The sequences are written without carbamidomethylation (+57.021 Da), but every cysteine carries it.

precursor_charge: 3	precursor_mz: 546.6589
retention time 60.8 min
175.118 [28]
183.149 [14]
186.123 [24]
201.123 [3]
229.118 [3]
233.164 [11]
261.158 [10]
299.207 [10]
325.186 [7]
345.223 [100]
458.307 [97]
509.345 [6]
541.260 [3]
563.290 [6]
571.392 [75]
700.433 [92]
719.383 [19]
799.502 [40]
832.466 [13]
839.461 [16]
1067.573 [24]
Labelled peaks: 175.118 -> y1, 345.223 -> y3, 458.307 -> y4, 571.392 -> y5, 700.433 -> y6, 799.502 -> y7, 186.123 -> b2, 299.207 -> b3, 509.345 -> b5, 839.461 -> b8, 1067.573 -> b10, 201.123 -> internal-EV-CO, 229.118 -> internal-EV, 325.186 -> internal-PIN, 541.260 -> internal-PINSE
Match: GKLPINSEVEILGIR 70% or GKLPLNSEVEILGIR 25%
The sequence fits with Ile and with Leu.
Precursor neutral mass: 1636.955 Da

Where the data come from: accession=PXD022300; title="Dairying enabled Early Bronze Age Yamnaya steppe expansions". Sample details: organism: Homo sapiens; material: dental calculus (ancient). The digesting enzyme was trypsin. Data acquired on Q Exactive HF.